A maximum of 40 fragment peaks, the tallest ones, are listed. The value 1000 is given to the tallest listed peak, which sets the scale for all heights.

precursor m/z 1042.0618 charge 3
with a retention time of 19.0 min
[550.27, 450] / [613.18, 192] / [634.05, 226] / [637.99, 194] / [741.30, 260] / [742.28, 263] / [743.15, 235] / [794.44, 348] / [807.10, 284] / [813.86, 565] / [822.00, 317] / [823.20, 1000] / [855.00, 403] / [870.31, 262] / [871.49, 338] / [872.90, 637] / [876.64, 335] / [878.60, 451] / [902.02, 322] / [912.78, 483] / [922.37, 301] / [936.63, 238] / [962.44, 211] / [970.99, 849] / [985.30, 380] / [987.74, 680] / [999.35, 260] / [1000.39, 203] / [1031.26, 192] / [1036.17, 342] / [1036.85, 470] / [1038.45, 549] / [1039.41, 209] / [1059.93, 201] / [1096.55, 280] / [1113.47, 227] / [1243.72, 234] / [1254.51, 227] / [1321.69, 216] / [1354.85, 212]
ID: HEESEEEENQNQEEESEDEEDTQSSK (90%)
Molecular formula: C119H178N34O65
Mass error: -1.0 ppm
Matched intensity: 32%
Cleavages seen: 12 of 25
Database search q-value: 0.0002
Protein: U2 snRNP-associated SURP motif-containing protein (U2SURP, O15042)
Protein positions: 785-810
Precursor neutral mass: 3123.164 Da
Specificity: one end was not made by the enzyme
Annotation: 550.27 is y5 | 741.30 is b6 | 742.28 is b12(2+) | 794.44 is y7 | 807.10 is b13(2+) | 870.31 is b7 | 871.49 is b14(2+) | 999.35 is b8 | 1000.39 is b8 iso1 | 1036.17 is precursor-H2O(3+) | 1038.45 is y9 | 1039.41 is y9 iso1 | 1113.47 is b9 | 1254.51 is y11 | 1321.69 is y22(2+)

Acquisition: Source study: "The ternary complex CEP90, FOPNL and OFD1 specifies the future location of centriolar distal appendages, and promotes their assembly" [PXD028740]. The specimen is from Homo sapiens. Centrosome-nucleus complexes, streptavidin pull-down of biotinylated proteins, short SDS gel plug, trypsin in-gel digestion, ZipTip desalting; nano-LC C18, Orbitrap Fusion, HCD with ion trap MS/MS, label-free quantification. Protease: trypsin. The peptide ions were fragmented by CID; the mass spectrometer was Orbitrap Fusion. The fragment scans are low resolution (about ±0.5 m/z).